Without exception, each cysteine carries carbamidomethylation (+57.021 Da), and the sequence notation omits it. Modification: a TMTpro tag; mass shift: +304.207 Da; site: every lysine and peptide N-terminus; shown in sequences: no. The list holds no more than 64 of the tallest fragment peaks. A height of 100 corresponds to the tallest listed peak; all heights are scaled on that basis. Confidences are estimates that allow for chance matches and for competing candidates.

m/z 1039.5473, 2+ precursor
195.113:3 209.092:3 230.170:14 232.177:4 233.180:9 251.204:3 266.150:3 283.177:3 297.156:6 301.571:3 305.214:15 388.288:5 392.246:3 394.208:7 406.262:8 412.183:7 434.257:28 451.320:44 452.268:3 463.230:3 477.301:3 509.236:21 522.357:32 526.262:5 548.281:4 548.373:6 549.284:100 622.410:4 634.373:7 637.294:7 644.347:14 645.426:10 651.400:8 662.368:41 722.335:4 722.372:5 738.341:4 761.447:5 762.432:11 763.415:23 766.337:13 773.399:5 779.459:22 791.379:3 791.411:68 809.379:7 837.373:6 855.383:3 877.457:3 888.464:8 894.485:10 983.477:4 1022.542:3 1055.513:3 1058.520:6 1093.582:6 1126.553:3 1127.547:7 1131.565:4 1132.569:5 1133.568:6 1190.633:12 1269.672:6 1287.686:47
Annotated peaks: 195.113 int PP, 266.150 int PPA, 297.156 int PAQ, 305.214 intact tag, 394.208 int PPAQ, 406.262 a1, 412.183 int PAQD, 434.257 b1, 451.320 y1, 509.236 int PPAQD, 522.357 y2, 549.284 b2, 634.373 a3, 637.294 int PPAQDQ, 644.347 y9^2, 651.400 y3, 662.368 b3, 761.447 y4-H2O, 762.432 y4-NH3, 763.415 a4, 773.399 b4-H2O, 779.459 y4, 791.411 b4, 877.457 y5-NH3, 888.464 b5, 894.485 y5, 1022.542 y6, 1093.582 y7, 1190.633 y8, 1269.672 y9-H2O, 1287.686 y9
ID: EDLEPPAQDQEAK
Posterior probability: 99%
Other candidates: none close
Modifications: only the fixed ones
Backbone bonds with an ion: 12 of 12
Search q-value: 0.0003
Protein: Gamma-synuclein (Sncg, Q63544)
Position in protein: 98-110
Residues the ladder does not order: none

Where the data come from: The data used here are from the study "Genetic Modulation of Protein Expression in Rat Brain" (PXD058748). Species sampled: Rattus norvegicus. Digestion enzyme: trypsin. Spectra were recorded on Orbitrap Fusion using HCD fragmentation.